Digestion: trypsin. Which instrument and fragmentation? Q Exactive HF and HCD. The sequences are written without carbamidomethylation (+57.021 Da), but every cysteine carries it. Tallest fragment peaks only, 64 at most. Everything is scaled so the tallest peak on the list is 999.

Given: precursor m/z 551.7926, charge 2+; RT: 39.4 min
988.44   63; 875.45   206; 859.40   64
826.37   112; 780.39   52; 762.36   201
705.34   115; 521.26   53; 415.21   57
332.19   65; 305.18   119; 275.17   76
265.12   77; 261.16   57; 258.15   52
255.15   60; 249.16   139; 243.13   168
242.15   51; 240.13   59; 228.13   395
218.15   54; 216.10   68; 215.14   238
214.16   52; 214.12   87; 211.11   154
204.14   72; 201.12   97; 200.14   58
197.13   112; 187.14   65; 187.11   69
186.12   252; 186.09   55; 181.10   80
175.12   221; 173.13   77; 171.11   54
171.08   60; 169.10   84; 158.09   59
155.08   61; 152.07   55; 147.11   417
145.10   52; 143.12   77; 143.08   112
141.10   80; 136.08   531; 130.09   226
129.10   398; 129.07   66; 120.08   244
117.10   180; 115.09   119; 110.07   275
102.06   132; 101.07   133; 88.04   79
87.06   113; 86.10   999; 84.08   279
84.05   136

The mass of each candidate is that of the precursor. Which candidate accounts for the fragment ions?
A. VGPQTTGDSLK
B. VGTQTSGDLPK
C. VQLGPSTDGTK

Pick C, VQLGPSTDGTK.

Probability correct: 0.99
Annotated peaks:
y1: 147.11
y3: 305.18
y5: 521.26
y7: 705.34
y8: 762.36
y9: 875.45
b2: 228.13
y1-H2O: 129.10
y1-NH3: 130.09
b2-NH3: 211.11
b8-H2O: 780.39
a2: 200.14
Imm-Q-NH3: 84.05
Imm-K-NH3: 84.08
Imm-L/I: 86.10
Imm-D: 88.04
Imm-Q: 101.07